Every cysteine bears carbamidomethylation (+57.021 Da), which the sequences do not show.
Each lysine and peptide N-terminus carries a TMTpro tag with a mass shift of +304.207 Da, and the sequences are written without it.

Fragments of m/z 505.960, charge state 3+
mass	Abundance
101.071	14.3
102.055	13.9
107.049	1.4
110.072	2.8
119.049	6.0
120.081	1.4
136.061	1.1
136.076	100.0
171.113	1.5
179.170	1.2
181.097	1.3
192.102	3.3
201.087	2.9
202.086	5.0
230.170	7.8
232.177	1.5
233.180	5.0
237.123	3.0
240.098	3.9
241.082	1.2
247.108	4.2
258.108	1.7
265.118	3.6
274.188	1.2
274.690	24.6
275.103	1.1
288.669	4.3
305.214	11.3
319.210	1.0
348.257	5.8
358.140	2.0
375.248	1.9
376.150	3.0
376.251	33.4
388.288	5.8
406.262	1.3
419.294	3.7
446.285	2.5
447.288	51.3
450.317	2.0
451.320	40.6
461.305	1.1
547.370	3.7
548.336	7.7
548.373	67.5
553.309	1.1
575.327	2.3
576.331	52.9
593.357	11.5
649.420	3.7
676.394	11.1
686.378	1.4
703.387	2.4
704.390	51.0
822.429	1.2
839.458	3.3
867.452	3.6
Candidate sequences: {"AAEQYTPK": "almost certain"}
Modifications: only the fixed ones; Calculated mass: 1514.8590 Da; Share of listed intensity explained: 85%; Backbone bonds with an ion: 7 of 7; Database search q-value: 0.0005; Protein match: Fatty acid synthase (FASN, P49327); Organism: Homo sapiens; Stretches of unproven order: none
Annotated peaks: 136.08 -> imm Y | 548.37 -> y2+ | 576.33 -> b3+ | 447.29 -> b2+ | 704.39 -> b4+ | 451.32 -> y1+ | 376.25 -> b1+ | 274.69 -> y2++ | 101.07 -> imm Q | 102.06 -> imm E | 305.21 -> whole tag | 676.39 -> a4+ | 548.34 -> a3+ | 348.26 -> a1+ | 247.11 -> int YT-H2O | 240.10 -> int EQ-H2O | 419.29 -> a2+ | 649.42 -> y3+ | 867.45 -> b5+ | 265.12 -> int YT | 839.46 -> a5+ | 237.12 -> int YT-CO | 201.09 -> int AE | 258.11 -> int EQ | 686.38 -> b4-H2O+

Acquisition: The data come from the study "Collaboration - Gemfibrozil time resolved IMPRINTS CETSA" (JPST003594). Sample origin: Homo sapiens. Time-resolved IMPRINTS-CETSA (thermal shift proteomics) study of PC3 prostate cancer cells treated with 1 mM gemfibrozil, to find proteins whose thermal stability changes over time after treatment. DMSO control and four treatment times (30 min, 2 h, 6 h, 12 h) in three biological replicates were TMT16-multiplexed per heating temperature and fractionated before LC-MS. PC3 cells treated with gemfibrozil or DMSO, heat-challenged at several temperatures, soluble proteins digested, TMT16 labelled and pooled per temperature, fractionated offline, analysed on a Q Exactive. Recorded for this sample: strain: PC3; fraction: 8. Peptides were generated by digestion with trypsin. The instrument was Q Exactive, and the fragmentation method was HCD.